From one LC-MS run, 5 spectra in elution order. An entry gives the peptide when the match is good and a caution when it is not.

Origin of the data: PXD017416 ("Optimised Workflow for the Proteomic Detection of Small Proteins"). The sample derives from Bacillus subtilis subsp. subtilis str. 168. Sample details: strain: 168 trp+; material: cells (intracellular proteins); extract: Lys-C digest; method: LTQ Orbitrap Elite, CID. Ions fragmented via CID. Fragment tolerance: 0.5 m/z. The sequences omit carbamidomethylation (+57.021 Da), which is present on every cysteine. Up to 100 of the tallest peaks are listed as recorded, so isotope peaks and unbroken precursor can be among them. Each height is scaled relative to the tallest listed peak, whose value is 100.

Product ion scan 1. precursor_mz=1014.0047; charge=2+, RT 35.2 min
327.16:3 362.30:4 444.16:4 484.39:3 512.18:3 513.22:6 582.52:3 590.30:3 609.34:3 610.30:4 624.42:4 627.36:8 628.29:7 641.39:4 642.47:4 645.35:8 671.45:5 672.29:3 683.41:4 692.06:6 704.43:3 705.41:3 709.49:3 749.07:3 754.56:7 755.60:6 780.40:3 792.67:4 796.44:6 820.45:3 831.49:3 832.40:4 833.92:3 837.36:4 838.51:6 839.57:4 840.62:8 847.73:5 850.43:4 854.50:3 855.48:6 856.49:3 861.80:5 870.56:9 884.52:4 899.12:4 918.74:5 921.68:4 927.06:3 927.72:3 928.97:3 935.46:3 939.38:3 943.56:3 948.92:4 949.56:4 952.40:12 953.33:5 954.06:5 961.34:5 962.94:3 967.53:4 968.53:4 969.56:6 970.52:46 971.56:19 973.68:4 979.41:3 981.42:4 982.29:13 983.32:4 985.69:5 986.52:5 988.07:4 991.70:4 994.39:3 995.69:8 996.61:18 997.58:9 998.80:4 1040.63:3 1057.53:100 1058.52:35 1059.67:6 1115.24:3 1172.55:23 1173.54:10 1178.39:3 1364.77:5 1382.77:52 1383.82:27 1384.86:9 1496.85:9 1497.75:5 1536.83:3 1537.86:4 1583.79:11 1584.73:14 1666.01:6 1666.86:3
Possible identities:
1. SSLGVSNPLDPQQNVEGGTK (very high, 99%)
Calculated mass: 2025.9967 Da | From protein: Bifunctional muramidase/lytic transglycosylase CwlQ (cwlQ, O31608) | Protein's organism: Bacillus subtilis | Precursor neutral mass: 2025.995 Da | Cleavage: one end was not made by the enzyme | Stretches of unproven order: S1-L3, G4-V5, P8-L9, P11-Q12, G17-K20
Interpreted peaks: 327.16 = b4-H2O | 362.30 = y4 | 513.22 = b6-H2O | 590.30 = y6 | 627.36 = b7-H2O | 645.35 = b7 | 704.43 = y7 | 832.40 = y8 | 838.51 = b9-NH3 | 839.57 = b9-NH3 isotope | 855.48 = b9 | 856.49 = b9 isotope | 870.56 = y17²⁺ | 943.56 = y9-NH3 | 952.40 = b10-H2O | 953.33 = b10-H2O isotope | 970.52 = b10 | 971.56 = b10 isotope | 1040.63 = y10-NH3 | 1057.53 = y10 | 1058.52 = y10 isotope | 1172.55 = y11 | 1173.54 = y11 isotope | 1364.77 = y13-H2O | 1382.77 = y13 | 1383.82 = y13 isotope | 1496.85 = y14 | 1497.75 = y14 isotope | 1536.83 = b15 | 1583.79 = y15

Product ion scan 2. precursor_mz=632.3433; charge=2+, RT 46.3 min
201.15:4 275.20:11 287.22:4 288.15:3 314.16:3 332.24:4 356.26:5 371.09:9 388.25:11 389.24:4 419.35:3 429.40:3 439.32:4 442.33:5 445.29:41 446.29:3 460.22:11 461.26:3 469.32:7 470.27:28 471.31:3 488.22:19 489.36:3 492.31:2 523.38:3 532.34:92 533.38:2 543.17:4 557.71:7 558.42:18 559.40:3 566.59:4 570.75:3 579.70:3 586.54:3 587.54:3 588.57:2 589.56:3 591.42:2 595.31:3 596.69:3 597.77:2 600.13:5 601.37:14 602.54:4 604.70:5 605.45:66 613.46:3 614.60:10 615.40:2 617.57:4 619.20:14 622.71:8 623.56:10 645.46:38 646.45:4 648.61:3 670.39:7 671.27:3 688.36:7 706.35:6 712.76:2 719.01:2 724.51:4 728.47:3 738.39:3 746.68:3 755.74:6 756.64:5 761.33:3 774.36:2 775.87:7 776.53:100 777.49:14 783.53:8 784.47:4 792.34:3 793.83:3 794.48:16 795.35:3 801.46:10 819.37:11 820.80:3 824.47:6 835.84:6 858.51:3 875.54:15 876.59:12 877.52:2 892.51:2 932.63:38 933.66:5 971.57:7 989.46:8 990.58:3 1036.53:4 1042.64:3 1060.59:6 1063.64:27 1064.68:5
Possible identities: none found
Precursor neutral mass: 1262.672 Da

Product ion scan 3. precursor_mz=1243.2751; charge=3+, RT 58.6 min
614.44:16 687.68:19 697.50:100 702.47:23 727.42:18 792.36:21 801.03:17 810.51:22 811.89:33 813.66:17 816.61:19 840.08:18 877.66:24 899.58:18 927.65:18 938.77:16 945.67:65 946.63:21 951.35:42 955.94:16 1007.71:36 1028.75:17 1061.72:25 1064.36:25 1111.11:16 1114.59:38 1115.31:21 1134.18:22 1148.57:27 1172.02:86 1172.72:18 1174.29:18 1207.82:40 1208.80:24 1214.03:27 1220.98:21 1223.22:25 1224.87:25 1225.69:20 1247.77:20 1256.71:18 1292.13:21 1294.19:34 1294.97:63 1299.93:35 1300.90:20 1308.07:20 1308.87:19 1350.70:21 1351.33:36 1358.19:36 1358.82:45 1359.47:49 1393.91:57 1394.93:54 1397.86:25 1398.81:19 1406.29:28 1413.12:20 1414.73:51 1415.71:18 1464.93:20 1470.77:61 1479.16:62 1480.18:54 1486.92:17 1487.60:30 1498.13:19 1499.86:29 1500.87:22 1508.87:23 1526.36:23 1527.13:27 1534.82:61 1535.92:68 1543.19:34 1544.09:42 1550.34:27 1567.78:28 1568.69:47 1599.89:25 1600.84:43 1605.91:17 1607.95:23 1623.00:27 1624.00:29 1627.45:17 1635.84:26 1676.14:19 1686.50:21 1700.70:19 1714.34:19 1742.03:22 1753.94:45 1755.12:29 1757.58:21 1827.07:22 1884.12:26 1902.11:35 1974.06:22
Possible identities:
1. TINEAIQELKDEDTLLFMNDGEFDEETARLVK with an M+1 precursor (high, 90%)
Calculated mass: 3725.7982 Da | From protein: HTH-type transcriptional regulator ImmR (immR, P96631) | Protein's organism: Bacillus subtilis | Precursor neutral mass: 3726.803 Da (M+1 peak) | Stretches of unproven order: T1-A5, D11-D13, G21-E22, F23-D24, T27-K32
Interpreted peaks: 614.44 = a6 | 687.68 = y6 | 697.50 = y12²⁺ | 801.03 = b14²⁺ | 816.61 = y7 | 877.66 = y15²⁺ | 899.58 = b8 | 927.65 = y8-H2O | 945.67 = y8 | 946.63 = y8 isotope | 951.35 = y16²⁺ | 1007.71 = y17²⁺ | 1064.36 = y18²⁺ | 1114.59 = y19²⁺ | 1172.02 = y30³⁺ or y20²⁺ | 1207.82 = y10 | 1208.80 = y10 isotope | 1294.19 = y22²⁺ | 1358.19 = y23²⁺ | 1393.91 = y12 | 1394.93 = y12 isotope | 1414.73 = y24²⁺ | 1479.16 = y25²⁺ | 1499.86 = b13 | 1500.87 = b13 isotope | 1508.87 = y13 | 1543.19 = y26²⁺ | 1599.89 = y27²⁺ | 1600.84 = b14 | 1623.00 = y14 | 1624.00 = y14 isotope | 1753.94 = y15 | 1755.12 = y15 isotope | 1827.07 = b16 | 1974.06 = b17

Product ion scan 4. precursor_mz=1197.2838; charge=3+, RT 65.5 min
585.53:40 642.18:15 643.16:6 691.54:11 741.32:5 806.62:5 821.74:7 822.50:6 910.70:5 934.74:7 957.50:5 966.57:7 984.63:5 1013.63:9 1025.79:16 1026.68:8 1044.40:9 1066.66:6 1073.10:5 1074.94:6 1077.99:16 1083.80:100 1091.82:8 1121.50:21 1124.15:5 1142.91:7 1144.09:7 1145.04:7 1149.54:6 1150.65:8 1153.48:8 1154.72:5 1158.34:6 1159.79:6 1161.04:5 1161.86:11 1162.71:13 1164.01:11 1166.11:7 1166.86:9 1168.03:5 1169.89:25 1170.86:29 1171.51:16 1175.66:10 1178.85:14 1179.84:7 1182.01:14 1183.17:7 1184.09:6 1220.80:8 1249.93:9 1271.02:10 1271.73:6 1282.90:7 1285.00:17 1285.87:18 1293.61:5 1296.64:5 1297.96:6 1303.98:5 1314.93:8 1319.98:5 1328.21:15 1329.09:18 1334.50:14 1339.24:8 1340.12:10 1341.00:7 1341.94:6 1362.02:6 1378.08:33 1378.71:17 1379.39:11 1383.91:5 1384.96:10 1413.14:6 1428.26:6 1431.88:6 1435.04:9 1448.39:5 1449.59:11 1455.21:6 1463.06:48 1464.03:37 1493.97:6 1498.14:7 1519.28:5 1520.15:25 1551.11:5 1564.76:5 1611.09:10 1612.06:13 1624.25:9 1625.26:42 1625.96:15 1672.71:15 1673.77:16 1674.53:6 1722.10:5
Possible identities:
1. LNIPIIGIVDTN(+0.98)CDPDEIDVVIPAN(+0.98)DDAIRAVK (low, 40%)
2. LN(+0.98)IPIIGIVDTNCDPDEIDVVIPAN(+0.98)DDAIRAVK (very low, 15%)
3. LN(+0.98)IPIIGIVDTN(+0.98)CDPDEIDVVIPANDDAIRAVK (very low, 10%)
4. something else (very low, 35%)
These differ only in where the modification sits.
Precursor neutral mass: 3588.830 Da
Interpreted peaks (top candidate): 1083.80 = y20²⁺ | 1164.01 = y21²⁺ | 1271.73 = y23²⁺ | 1285.87 = b24-H2O²⁺ | 1329.09 = y24²⁺ | 1378.71 = y25²⁺ | 1435.04 = y26²⁺ | 1520.15 = y28²⁺ | 1625.26 = y30²⁺ | 1672.71 = b31²⁺ or y31-H2O²⁺

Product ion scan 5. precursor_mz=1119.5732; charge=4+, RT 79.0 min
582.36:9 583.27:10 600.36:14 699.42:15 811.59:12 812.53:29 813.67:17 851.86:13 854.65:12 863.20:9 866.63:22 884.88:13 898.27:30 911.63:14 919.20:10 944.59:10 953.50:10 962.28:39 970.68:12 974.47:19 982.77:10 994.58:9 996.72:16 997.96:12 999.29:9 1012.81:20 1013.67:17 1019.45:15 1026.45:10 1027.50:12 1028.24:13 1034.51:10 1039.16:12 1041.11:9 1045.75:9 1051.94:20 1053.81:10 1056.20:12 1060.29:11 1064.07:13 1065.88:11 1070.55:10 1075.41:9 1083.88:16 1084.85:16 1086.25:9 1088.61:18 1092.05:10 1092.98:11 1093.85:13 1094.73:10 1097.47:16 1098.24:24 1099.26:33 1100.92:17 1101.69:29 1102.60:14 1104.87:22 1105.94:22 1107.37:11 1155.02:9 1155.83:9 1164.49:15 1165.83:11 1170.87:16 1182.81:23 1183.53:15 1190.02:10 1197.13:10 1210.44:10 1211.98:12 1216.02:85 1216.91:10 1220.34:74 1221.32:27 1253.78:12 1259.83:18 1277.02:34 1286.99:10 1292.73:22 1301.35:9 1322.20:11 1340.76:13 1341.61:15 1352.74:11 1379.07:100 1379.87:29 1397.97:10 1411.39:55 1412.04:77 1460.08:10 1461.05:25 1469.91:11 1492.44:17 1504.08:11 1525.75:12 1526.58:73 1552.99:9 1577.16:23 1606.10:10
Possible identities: unassigned
Precursor neutral mass: 4474.264 Da